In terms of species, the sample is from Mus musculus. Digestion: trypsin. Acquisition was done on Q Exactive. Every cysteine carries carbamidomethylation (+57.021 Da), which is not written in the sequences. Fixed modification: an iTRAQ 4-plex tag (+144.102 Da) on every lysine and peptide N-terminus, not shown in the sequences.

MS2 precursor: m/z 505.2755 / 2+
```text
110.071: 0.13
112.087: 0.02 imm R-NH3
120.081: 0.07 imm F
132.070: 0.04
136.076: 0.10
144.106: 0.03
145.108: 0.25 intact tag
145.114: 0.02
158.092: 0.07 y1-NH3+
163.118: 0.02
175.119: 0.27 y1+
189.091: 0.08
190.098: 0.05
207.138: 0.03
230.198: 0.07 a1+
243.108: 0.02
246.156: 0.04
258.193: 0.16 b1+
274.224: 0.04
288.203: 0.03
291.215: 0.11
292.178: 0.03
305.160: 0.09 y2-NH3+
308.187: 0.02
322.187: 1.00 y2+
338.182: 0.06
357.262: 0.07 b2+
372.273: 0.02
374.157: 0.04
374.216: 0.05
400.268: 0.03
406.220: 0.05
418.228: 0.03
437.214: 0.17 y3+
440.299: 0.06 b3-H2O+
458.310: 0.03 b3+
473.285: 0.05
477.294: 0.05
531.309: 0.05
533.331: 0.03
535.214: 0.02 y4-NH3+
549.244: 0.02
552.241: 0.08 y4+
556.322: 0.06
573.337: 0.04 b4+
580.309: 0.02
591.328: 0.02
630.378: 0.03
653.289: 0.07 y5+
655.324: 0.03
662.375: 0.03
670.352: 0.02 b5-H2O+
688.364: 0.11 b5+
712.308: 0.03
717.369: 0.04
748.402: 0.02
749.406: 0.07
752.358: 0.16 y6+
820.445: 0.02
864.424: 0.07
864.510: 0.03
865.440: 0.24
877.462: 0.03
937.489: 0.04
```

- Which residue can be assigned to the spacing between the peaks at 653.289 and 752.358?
  The distance between the peaks is 99.069, which fits the residue mass of valine (V), 99.068.

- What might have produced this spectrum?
  1. IVTN(deam)DFR: almost certain

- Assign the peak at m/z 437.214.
  What appears at m/z 437.214 is y3+, namely the last 3 residues (DFR), charge 1+.

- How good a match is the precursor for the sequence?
  theoretical_mz=505.2754; error=+0.2 ppm.

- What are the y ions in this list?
  y1, y2, y3, y4, y5 and y6.